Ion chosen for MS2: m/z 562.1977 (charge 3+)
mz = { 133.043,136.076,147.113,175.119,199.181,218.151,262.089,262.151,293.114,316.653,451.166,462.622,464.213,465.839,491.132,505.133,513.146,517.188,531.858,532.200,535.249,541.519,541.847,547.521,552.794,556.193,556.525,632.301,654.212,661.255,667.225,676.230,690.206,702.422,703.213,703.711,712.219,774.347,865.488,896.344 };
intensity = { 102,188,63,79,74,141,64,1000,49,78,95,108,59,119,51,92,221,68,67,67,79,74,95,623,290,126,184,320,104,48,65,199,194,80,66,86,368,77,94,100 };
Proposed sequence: C[+57.0215]EC[+57.0215]EMGFTPASDSR and a calcium ion in place of two protons (+37.947 Da), position not fixed by the fragments
Estimated confidence: possible
Identified fragments: 133.043 (a1), 175.119 (y1), 262.089 (a2), 262.151 (y2), 316.653 (y6(2+)), 464.213 (y4), 465.839 (y12(3+)), 535.249 (y5), 556.193 (parent-18(3+)), 556.525 (parent-17(3+)), 632.301 (y6)

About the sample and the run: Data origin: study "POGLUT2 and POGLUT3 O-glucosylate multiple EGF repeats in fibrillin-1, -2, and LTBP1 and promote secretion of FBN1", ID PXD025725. The sample was prepared from Homo sapiens. The sample: strain: HEK293T; material: recombinant protein purified from conditioned medium; genotype: wild type; protein: FBN2 N-terminal fragment. Proteolytic enzyme: trypsin. These are HCD spectra acquired on Q Exactive.